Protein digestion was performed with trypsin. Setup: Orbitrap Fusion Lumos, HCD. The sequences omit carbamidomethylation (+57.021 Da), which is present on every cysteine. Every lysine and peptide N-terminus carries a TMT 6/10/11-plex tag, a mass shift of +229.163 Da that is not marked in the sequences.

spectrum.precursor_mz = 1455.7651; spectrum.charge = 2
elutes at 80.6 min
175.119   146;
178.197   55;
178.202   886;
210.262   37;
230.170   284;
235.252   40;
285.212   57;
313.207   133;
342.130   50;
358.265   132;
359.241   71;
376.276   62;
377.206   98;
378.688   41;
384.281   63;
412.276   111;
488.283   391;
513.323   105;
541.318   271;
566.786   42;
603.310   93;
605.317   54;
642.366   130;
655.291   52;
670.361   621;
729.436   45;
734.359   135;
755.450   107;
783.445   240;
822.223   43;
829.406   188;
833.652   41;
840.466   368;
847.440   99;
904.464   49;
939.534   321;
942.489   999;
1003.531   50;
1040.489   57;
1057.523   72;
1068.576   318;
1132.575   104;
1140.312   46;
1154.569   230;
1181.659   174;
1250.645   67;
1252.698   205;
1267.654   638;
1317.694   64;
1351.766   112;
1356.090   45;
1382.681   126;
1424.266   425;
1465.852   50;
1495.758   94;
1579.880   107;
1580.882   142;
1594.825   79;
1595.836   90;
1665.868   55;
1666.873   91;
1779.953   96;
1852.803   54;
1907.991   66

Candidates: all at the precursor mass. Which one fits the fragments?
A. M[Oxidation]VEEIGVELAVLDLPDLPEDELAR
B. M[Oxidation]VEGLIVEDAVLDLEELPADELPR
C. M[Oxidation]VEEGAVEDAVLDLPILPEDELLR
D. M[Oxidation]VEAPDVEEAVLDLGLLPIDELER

Answer: A
Tally of matched b and y ions: 21 for A, 5 for B, 5 for C and 4 for D.

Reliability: 0.99
Peak identities: y1+ (175.12), tag ion (230.17), PED internal (342.13), y3+ (359.24), b1+ (377.21), b2-CH4SO+ (412.28), y4+ (488.28), b3-CH4SO+ (541.32), y5+ (603.31), b3+ (605.32), PEDELA internal (655.29), b4-CH4SO+ (670.36), b4+ (734.36), b5-CH4SO+ (783.45), y7+ (829.41), b6-CH4SO+ (840.47), b5+ (847.44), b6+ (904.46), b7-CH4SO+ (939.53), y8+ (942.49), b7+ (1003.53), y9-NH3+ (1040.49), y9+ (1057.52), b8-CH4SO+ (1068.58), b8+ (1132.58), y10+ (1154.57), b9-CH4SO+ (1181.66), b10-CH4SO+ (1252.70), y11+ (1267.65), b11-CH4SO+ (1351.77), y12+ (1382.68), y13+ (1495.76), b13-CH4SO+ (1579.88), b13-CH4SO+ isotope (1580.88), y14+ (1594.83), y14+ isotope (1595.84), y15+ (1665.87), y15+ isotope (1666.87), y17+ (1907.99)